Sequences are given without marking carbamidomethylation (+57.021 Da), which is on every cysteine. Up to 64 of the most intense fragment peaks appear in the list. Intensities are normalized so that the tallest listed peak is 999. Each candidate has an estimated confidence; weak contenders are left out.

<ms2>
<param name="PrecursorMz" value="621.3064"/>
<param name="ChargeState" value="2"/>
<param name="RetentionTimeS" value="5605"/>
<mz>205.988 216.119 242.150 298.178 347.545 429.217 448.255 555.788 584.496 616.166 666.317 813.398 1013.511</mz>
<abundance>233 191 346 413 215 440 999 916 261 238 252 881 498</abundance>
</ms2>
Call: MPK(lac)FSMPGFK, probability 0.90
Mods: lactylation on K3
Error: -0.2 ppm
Bond coverage: 4 of 9
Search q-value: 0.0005
Neutral mass: 1240.598 Da
Order not shown by the fragments: F4-M6, P7-K10
Fragment ions:
mz,ion
448.255,y4
555.788,y9(2+)
813.398,y7
1013.511,y8
429.217,b3
298.178,int PK(lac)

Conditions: Organism of origin: Homo sapiens. Enzymatic digestion was performed using trypsin. Note that the data were acquired on Q Exactive HF with HCD fragmentation.